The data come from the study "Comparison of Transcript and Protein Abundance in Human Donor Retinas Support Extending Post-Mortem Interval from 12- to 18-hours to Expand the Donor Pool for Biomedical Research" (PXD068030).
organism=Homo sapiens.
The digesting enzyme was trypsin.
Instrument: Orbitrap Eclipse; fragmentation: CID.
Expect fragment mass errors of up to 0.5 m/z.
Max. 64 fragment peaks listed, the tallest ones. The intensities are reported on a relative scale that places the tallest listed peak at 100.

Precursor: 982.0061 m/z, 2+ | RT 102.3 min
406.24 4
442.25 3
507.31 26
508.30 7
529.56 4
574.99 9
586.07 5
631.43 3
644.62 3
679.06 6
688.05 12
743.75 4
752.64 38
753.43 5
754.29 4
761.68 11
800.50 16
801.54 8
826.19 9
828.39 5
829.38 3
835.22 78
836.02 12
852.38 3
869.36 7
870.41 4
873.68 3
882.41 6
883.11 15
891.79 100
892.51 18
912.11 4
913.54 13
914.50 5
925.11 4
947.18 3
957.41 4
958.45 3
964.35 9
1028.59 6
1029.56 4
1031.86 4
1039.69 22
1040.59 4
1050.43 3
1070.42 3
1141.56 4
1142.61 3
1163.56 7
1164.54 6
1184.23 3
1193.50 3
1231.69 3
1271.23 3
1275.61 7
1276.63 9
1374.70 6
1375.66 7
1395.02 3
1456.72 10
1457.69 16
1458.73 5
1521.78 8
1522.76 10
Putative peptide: (+304.21)-TTPPVLDSDGSFFLY
Probability correct: 0.90
Chemical formula: C86[13C]7H136N16[15N]2O28
Intensity explained: 21%
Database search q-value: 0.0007
Specificity: one end was not made by the enzyme
Ions assigned: 406.24 is b(1); 442.25 is y(3); 507.31 is b(2); 508.30 is b(2) iso1; 800.50 is b(5); 801.54 is b(5) iso1; 913.54 is b(6); 914.50 is b(6) iso1; 1028.59 is b(7); 1029.56 is b(7) iso1; 1050.43 is y(9); 1163.56 is y(10); 1164.54 is y(10) iso1; 1374.70 is b(11); 1456.72 is y(13); 1521.78 is b(12)